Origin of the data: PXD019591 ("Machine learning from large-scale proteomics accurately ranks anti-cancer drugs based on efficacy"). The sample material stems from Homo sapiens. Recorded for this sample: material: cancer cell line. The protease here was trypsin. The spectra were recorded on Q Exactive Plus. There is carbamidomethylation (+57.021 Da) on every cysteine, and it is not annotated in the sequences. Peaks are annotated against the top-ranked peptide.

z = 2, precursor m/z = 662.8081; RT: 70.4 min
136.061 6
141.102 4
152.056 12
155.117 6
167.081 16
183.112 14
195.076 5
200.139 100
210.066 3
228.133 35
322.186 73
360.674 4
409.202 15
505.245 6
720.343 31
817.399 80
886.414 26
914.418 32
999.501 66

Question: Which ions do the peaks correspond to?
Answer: {"322.186": "y2+ +FR", "720.343": "y5+ +PWD", "360.674": "y5++", "817.399": "y6+ +P", "409.202": "y6++", "228.133": "b2+ +NI", "886.414": "y7-H3PO4+", "999.501": "y8-H3PO4+", "200.139": "a2+"}

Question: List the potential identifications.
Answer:
* NIIS(+79.97)PPWDFR [very high, 99%]

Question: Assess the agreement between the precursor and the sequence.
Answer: The m/z calculates to 662.8079, so the error is +0.3 ppm.

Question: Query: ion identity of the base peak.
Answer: m/z 200.139 represents a2+, namely the first 2 residues (NI), charge 1+, minus CO.